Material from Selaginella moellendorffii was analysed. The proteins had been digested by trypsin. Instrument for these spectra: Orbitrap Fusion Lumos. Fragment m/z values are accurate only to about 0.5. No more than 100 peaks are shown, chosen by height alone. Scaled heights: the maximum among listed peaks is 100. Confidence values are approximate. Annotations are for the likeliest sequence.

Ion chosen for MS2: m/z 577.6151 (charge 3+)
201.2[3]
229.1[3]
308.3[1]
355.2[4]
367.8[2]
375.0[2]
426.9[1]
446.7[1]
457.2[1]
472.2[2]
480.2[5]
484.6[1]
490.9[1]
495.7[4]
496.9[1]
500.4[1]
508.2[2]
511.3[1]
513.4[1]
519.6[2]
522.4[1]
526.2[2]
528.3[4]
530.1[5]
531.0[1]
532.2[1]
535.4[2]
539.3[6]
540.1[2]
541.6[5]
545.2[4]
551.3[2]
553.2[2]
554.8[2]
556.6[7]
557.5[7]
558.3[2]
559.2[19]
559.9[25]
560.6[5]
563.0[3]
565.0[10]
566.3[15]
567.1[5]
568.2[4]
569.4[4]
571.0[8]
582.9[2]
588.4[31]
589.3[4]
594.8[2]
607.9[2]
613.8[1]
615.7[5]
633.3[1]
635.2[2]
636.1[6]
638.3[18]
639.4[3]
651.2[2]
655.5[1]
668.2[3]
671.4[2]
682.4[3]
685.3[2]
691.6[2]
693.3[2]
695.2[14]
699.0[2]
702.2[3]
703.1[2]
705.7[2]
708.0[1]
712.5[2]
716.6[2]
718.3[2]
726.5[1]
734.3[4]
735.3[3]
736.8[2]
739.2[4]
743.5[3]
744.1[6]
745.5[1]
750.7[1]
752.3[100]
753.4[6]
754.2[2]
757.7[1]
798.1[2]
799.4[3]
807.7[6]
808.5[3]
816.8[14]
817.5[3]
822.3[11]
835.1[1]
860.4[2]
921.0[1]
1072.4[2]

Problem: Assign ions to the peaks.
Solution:
229.1,b2
508.2,b9²⁺
559.2,b10²⁺
588.4,y11²⁺
638.3,y12²⁺
695.2,y13²⁺
752.3,y14²⁺
816.8,y15²⁺

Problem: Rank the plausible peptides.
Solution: VENNVDTNETGASKPR [secure]

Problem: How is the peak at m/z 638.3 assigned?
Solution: The signal at m/z 638.3 is annotated y12²⁺: the last 12 residues (VDTNETGASKPR), charge 2+.

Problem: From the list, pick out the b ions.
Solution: b2, b9 and b10.

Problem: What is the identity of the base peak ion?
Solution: Assignment for m/z 752.3: y14²⁺, i.e. the last 14 residues (NNVDTNETGASKPR), charge 2+.